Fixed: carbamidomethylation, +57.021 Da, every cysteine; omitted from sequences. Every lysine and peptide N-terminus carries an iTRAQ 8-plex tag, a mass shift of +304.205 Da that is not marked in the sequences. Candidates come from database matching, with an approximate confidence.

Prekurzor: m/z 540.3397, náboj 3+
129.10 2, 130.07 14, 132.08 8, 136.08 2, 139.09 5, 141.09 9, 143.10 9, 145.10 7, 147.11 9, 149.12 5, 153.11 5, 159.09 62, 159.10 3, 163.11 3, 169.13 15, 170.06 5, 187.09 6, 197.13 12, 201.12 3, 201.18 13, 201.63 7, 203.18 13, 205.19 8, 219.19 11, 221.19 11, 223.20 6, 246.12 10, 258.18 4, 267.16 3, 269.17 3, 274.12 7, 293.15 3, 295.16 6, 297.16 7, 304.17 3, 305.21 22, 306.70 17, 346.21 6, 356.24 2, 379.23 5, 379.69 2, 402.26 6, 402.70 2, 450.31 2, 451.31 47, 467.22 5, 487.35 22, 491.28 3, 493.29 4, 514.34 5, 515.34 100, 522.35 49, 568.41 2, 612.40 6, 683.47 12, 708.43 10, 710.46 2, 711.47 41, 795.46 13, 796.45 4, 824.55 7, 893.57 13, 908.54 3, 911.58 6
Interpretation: PLPVISWAK
Posterior probability: 99%
Mods: only the fixed ones
Molecular formula: C64[13C]14H127N17[15N]2O17
Theoretical neutral mass: 1618.0068 Da
Precursor mass error: -5.9 ppm
Explained intensity: 63%
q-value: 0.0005
Precursor neutral mass: 1617.997 Da
Fragment annotation:
451.31  y1
522.35  y2
708.43  y3
795.46  y4
908.54  y5
402.26  b1
515.34  b2
612.40  b3
711.47  b4
824.55  b5
911.58  b6
346.21  y3-NH3²⁺
893.57  b6-H2O
487.35  a2
683.47  a4
169.13  PV-CO internal
197.13  PV internal
201.12  IS internal
246.12  SW-CO internal
274.12  SW internal
159.09  imm W

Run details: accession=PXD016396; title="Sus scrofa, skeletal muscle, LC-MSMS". This one is from Sus scrofa domesticus. Sample details: run type: fraction series; strain: Duroc x Landrace x Large White crossbred; material: longissimus dorsi skeletal muscle; multiplexed diets: control (1.31% lysine), lysine deficiency (0.83% lysine), lysine rescue, pooled reference; fraction: 12. Cleaved with trypsin. Fragmentation: HCD; instrument: Orbitrap Fusion.